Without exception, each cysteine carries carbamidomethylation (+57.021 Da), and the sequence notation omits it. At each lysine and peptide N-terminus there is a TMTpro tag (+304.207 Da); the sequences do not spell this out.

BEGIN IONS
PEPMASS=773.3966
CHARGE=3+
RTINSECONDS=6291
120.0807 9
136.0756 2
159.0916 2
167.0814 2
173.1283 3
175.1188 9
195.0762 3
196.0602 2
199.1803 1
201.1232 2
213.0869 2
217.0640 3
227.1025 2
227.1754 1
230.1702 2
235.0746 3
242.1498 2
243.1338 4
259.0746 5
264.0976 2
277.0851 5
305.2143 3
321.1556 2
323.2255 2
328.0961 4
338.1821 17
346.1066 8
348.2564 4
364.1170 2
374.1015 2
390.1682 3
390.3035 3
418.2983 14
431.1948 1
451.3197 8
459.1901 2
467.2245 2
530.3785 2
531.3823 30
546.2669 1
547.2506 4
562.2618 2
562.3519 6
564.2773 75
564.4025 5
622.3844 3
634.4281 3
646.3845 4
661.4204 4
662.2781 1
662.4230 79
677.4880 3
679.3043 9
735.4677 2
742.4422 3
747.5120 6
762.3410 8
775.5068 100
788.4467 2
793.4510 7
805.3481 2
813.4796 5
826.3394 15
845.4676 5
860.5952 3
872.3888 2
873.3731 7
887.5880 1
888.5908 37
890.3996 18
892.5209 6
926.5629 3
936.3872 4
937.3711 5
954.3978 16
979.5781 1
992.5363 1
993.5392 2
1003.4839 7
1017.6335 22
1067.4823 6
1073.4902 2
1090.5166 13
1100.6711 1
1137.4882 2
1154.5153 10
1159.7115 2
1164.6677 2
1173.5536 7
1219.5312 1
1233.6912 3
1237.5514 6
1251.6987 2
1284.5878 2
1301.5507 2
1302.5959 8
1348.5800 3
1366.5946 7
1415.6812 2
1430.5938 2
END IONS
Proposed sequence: LLMLIEM[Oxidation]SLQM[Oxidation]DPEYR - 0.99
PTMs: oxidation on M7 and oxidation on M11; Formula: C95[13C]7H169N21[15N]2O31S3; Calculated monoisotopic mass: 2317.1693 Da; Error: -0.6 ppm; Share of listed intensity explained: 80%; Taxon: Rattus norvegicus; Order not shown by the fragments: none
Annotated peaks:
y1 175.1188
y2 338.1821
y3 467.2245
y4 564.2773
y5 679.3043
y6 826.3394
y7 954.3978
y8 1067.4823
y9 1154.5153
y10 1301.5507
y11 1430.5938
b1 418.2983
b2 531.3823
b3 662.4230
b4 775.5068
b5 888.5908
b6 1017.6335
b7 1164.6677
b8 1251.6987
y2-NH3 321.1556
y4-H2O 546.2669
y4-NH3 547.2506
y5-NH3 662.2781
y6-CH4SO 762.3410
y7-CH4SO 890.3996
y7-H2O 936.3872
y7-NH3 937.3711
y8-CH4SO 1003.4839
y9-CH4SO 1090.5166
y9-NH3 1137.4882
y10-CH4SO 1237.5514
y11-CH4SO 1366.5946
b7-CH4SO 1100.6711
b8-H2O 1233.6912
a1 390.3035
a3 634.4281
a4 747.5120
a5 860.5952
SL-CO internal 173.1283
LI-CO internal 199.1803
SL internal 201.1232
DP internal 213.0869
M[Oxidation]S-H2O internal 217.0640
PE internal 227.1025
LI internal 227.1754
M[Oxidation]S internal 235.0746
LQ internal 242.1498
IE internal 243.1338
EM[Oxidation]-H2O internal 259.0746
EM[Oxidation] internal 277.0851
EM[Oxidation]S-H2O internal 346.1066
EM[Oxidation]S internal 364.1170
IEM[Oxidation] internal 390.1682
Imm-Y 136.0756
cleaved tag 305.2143

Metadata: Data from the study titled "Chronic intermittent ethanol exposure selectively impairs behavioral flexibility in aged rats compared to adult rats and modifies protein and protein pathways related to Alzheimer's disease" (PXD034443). The sample was sourced from Rattus norvegicus. Cleaved with trypsin. These spectra were measured on Q Exactive HF.